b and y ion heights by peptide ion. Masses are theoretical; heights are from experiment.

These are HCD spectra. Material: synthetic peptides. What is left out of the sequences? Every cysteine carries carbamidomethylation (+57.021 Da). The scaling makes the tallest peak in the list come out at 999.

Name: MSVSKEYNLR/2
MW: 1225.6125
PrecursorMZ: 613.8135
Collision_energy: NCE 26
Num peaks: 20
175.119 140 y1
219.080 320 b2
288.203 50 y2
318.148 100 b3
402.246 90 y3
405.180 160 b4
411.727 120 y6++
455.243 500 y7++
504.777 839 y8++
533.275 80 b5
548.293 869 y9++
565.309 340 y4
662.318 100 b6
694.352 849 y5
822.447 410 y6
825.381 20 b7
909.479 999 y7
1008.547 250 y8
1052.508 30 b9
1095.579 200 y9

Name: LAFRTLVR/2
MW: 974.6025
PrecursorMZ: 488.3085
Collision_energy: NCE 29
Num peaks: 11
175.119 999 y1
185.128 220 b2
274.187 50 y2
322.714 20 y5++
332.197 20 b3
387.271 60 y3
396.248 70 y6++
431.767 100 y7++
589.346 50 b5
702.430 250 b6
801.498 679 b7

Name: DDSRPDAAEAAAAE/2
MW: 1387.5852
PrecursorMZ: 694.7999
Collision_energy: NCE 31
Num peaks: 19
148.060 310 y1
219.098 440 y2
231.061 10 b2
290.135 80 y3
361.172 20 y4
414.678 100 b8++
474.194 40 b4
479.199 579 b9++
514.718 999 b10++
550.236 480 b11++
585.755 90 b12++
686.274 60 b6
757.311 60 b7
828.348 120 b8
957.391 350 b9
1028.428 310 b10
1099.465 300 b11
1170.502 320 b12
1241.539 50 b13

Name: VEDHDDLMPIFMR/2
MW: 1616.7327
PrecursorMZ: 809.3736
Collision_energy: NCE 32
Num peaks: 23
175.119 210 y1
229.118 70 b2
306.159 90 y2
344.145 40 b3
481.204 180 b4
566.312 40 y4
583.263 10 b10++
596.231 250 b5
637.805 380 y10++
663.365 999 y5
695.318 250 y11++
711.258 260 b6
759.839 100 y12++
794.405 460 y6
824.342 240 b7
907.489 360 y7
955.383 150 b8
1022.516 440 y8
1137.543 659 y9
1165.519 30 b10
1274.602 70 y10
1312.588 10 b11
1389.629 80 y11

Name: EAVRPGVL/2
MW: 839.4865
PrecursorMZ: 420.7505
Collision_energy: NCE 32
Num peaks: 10
132.102 999 y1
201.087 95 b2
231.170 95 y2
385.245 190 y4
456.257 95 b4
541.346 365 y5
610.331 143 b6
640.414 571 y6
709.399 174 b7
711.451 222 y7